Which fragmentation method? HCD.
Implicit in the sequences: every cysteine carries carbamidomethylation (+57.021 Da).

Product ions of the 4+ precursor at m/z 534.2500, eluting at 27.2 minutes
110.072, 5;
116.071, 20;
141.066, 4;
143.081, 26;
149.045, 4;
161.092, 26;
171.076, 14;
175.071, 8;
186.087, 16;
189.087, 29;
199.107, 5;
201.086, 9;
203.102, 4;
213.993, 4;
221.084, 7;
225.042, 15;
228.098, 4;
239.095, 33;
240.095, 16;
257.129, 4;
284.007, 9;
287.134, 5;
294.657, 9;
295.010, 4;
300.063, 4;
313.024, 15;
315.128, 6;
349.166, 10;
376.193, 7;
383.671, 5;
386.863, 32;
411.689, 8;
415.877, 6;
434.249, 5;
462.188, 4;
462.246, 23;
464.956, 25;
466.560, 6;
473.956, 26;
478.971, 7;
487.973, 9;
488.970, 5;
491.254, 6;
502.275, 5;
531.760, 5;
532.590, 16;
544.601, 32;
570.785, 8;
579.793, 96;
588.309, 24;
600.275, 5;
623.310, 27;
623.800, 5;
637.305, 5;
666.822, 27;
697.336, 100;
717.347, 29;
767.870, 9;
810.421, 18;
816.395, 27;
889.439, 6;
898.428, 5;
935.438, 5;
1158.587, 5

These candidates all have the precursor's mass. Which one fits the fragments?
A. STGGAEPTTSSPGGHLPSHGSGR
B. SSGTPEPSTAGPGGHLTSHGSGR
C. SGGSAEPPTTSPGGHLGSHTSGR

Option A: STGGAEPTTSSPGGHLPSHGSGR. Matched b and y ions by option: 17 for A, 6 for B and 1 for C.

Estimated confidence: high
Assignments:
mz,ion
697.336,y7
579.793,y12(2+)
386.863,y12(3+)
544.601,y17(3+)
189.087,b2
717.347,y15(2+)
666.822,y14(2+)
816.395,y17(2+)
623.310,y13(2+)
161.092,a2
462.246,int. PGGHL
810.421,y8
186.087,int. GGA
171.076,b2-H2O
349.166,y7(2+)
201.086,int. AE
767.870,b17(2+)
570.785,y12-H2O(2+)
175.071,int. SS
376.193,y4
315.128,int. GGAE
415.877,y13(3+)
199.107,int. PT
600.275,y6
110.072,immonium H
1158.587,y12
287.134,int. TGGA
203.102,int. TT
228.098,b3-H2O
257.129,y5(2+)